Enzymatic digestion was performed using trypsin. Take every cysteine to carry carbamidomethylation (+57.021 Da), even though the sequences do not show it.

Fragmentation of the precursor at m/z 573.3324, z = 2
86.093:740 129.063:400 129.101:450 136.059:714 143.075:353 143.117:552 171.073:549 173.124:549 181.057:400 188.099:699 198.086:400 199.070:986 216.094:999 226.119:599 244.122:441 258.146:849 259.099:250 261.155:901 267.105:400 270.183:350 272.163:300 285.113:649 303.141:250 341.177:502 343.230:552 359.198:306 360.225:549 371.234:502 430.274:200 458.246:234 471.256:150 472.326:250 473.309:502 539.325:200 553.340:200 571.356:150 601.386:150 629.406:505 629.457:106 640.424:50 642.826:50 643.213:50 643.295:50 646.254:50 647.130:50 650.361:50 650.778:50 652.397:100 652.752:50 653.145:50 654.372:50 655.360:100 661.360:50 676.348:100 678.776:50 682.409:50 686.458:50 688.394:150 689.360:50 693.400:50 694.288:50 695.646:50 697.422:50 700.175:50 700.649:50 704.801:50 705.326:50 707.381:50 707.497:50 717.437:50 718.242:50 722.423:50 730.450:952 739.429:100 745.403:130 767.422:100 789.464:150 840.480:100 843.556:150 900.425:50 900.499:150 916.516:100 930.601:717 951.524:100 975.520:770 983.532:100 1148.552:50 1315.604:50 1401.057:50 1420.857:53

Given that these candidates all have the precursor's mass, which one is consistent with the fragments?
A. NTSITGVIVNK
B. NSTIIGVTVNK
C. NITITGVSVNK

A, that is, NTSITGVIVNK. Matched b and y ions by option: 8 for A, 5 for B and 2 for C.

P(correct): 0.99
Annotation: imm. L/I at 86.093, y1-H2O at 129.101, a2 at 188.099, b2-H2O at 198.086, b2-NH3 at 199.070, b2 at 216.094, y2-NH3 at 244.122, internal-TGV at 258.146, y2 at 261.155, internal-GVI at 270.183, internal-ITG at 272.163, b3-H2O at 285.113, b3 at 303.141, internal-SITG at 359.198, y3 at 360.225, internal-ITGV at 371.234, y4 at 473.309, y6 at 629.406, b7-H2O at 655.360, y7 at 730.450, y8 at 843.556